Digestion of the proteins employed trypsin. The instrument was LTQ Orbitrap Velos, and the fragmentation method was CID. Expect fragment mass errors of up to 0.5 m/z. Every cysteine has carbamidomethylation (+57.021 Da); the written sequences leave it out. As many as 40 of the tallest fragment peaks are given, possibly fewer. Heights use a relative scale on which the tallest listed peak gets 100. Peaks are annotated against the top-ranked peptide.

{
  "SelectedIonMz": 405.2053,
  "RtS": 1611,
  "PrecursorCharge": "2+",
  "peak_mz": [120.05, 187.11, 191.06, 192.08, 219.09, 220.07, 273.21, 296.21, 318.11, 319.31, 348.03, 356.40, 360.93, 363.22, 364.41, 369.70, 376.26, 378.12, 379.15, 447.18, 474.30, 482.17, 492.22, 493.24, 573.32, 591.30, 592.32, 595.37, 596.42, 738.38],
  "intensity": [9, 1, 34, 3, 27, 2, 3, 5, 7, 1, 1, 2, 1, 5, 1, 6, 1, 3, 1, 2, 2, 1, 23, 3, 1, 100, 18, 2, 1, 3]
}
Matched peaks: y6 at 591.30; a2 at 191.06; b2 or y2 at 219.09; y5 or b5 at 492.22; y6 M+1 at 592.32
Possible identities:
#1 SMVSSVSL: medium, 80%
Precursor neutral mass: 808.396 Da